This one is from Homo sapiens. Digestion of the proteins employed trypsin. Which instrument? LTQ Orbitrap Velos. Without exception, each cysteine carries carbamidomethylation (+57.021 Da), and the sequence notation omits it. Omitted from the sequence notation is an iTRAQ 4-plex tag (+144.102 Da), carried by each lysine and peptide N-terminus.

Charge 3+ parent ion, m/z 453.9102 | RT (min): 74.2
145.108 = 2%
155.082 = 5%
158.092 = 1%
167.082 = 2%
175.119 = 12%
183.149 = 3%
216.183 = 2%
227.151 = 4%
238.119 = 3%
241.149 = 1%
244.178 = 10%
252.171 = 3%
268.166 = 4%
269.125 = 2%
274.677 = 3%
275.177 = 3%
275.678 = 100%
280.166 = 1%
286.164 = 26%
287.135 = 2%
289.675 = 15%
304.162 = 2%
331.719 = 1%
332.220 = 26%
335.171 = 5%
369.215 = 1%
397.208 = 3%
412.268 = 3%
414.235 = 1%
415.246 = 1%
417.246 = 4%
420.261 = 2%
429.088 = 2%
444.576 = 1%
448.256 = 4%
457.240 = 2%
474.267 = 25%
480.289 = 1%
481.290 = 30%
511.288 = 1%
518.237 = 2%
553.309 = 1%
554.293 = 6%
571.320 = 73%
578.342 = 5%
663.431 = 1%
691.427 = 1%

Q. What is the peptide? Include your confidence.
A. VPAS[Phospho]PLPGLER
Posterior probability: 0.99

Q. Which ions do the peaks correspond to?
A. y5 = 571.320; b4-98 = 481.290; y5(2+) = 286.164; y4 = 474.267; y1 = 175.119; b1 = 244.178; y5-17 = 554.293; b5-98 = 578.342; PG internal = 155.082; LPG internal = 268.166; y3 = 417.246; PGLE internal = 397.208; b3 = 412.268; intact tag = 145.108; a1 = 216.183; y2 = 304.162; y2-17 = 287.135; y4-17 = 457.240; b6-98 = 691.427; y5-18 = 553.309; y1-17 = 158.092

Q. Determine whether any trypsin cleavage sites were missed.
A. None.